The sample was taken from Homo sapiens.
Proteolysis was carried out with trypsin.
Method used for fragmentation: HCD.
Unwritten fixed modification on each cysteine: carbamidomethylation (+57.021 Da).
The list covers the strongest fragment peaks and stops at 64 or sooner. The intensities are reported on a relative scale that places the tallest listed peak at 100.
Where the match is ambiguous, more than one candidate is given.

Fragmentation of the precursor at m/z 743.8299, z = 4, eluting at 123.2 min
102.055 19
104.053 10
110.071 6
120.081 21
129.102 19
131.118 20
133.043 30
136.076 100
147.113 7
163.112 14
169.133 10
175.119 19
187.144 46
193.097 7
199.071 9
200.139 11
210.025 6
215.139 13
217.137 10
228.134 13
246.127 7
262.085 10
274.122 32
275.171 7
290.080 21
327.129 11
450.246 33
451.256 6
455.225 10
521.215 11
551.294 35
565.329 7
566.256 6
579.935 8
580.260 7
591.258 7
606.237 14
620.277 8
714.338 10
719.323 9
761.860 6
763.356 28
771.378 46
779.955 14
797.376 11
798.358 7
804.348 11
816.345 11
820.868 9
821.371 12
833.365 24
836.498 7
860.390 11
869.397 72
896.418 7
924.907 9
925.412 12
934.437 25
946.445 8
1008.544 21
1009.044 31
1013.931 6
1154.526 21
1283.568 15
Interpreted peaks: 175.12 y1; 450.25 y4; 551.29 y5; 771.38 y7; 934.44 y8; 1154.53 y10; 1283.57 y11; 763.36 y13++; 820.87 y14++; 869.40 y15++; 579.94 y15+++; 1013.93 y17++; 274.12 b2; 606.24 b6; 719.32 b7; 833.37 b8; 946.45 b9; 860.39 y15-H2O++; 924.91 y16-H2O++; 925.41 y16-NH3++; 816.35 b8-NH3; 246.13 a2; 200.14 int. LN-CO; 228.13 int. LN; 262.09 int. CE-CO; 290.08 int. CE; 327.13 int. PN[+0.9840]N; 455.23 int. PN[+0.9840]NK; 102.06 immonium E; 104.05 immonium M; 120.08 immonium F; 133.04 immonium C(cam); 136.08 immonium Y; 821.37 y14++ isotope
Suggested sequence: LCMGSGLNLCEPN[+0.9840]NKEGYYGYTGAFR (probable); or LCMGSGLNLCEPNN[+0.9840]KEGYYGYTGAFR (unlikely)
Formula: C128H190N34O42S3
Mass error: -1.1 ppm
Cleavages seen: 15 of 25
Source protein: Serotransferrin (TF, P02787)
Organism: Homo sapiens
Precursor neutral mass: 2971.290 Da